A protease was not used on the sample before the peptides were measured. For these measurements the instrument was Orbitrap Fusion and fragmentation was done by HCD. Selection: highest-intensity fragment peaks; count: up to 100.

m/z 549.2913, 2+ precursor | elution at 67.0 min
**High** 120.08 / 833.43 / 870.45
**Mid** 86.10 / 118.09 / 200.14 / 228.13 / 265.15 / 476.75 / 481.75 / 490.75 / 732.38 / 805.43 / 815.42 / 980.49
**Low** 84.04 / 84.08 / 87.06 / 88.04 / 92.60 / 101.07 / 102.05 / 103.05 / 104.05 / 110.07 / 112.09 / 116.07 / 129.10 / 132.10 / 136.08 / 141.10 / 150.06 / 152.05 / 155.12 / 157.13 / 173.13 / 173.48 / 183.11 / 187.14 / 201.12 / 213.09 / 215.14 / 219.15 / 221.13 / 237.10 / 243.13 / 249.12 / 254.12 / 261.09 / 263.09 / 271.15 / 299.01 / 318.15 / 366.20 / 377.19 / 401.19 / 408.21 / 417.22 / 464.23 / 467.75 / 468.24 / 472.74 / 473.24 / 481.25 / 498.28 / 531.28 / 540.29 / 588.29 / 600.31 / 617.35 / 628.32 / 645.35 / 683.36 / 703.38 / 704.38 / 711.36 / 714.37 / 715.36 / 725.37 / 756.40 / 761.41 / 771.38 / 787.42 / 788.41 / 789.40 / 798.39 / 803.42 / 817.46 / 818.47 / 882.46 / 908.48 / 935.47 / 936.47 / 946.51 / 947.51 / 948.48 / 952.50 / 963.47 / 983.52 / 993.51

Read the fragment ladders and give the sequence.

A neutral mass of 1096.568 Da follows from the precursor at m/z 549.2913 with charge 2+.

In the y series, reading runs from the C-terminus and begins at water plus a proton (19.018):
y1 118.09: +99.07 = V
y2 265.15: +147.06 = F
y3 366.20: +101.05 = T
y(n) 756.40: +390.20 = residues not identified by this step
y(n) 870.45: +114.05 = N
y(n) 983.52: +113.07 = L/I
Last y ion to MH+: 114.06 = N

The b series goes from the N-terminus, and its starting value is a proton (1.007):
b2 228.13: +227.12 = a gap that could be A + R, or L/I + N, or Q + V
b4 498.28: +270.15 = a gap that could be N + R
b5 645.35: +147.07 = F
b6 732.38: +87.03 = S
b7 833.43: +101.05 = T
b8 980.49: +147.06 = F
Subtract the last b ion from the whole peptide (MH+, less water): 99.07 = V

Joining the ladders at b 498.28 and y 756.40: 156.10 = R

The sequence assigned to this spectrum is NLNRFSTFV, and its computed mass is 1096.567 Da. The mass differences alone cannot distinguish L from I.

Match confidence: almost certain
Fragment ions: 118.09: y1, 265.15: y2, 366.20: y3, 756.40: y6, 870.45: y7, 983.52: y8, 228.13: b2, 498.28: b4, 645.35: b5, 732.38: b6, 833.43: b7, 417.22: b7++, 980.49: b8, 490.75: b8++, 481.25: b4-NH3, 628.32: b5-NH3, 714.37: b6-H2O, 715.36: b6-NH3, 815.42: b7-H2O, 408.21: b7-H2O++, 963.47: b8-NH3, 481.75: b8-H2O++, 87.06: a1, 200.14: a2, 617.35: a5, 704.38: a6, 805.43: a7, 952.50: a8, 540.29: precursor-H2O++, 221.13: int TF-CO, 249.12: int TF, 271.15: int NR, 86.10: imm. L/I, 112.09: imm. R-NH3, 120.08: imm. F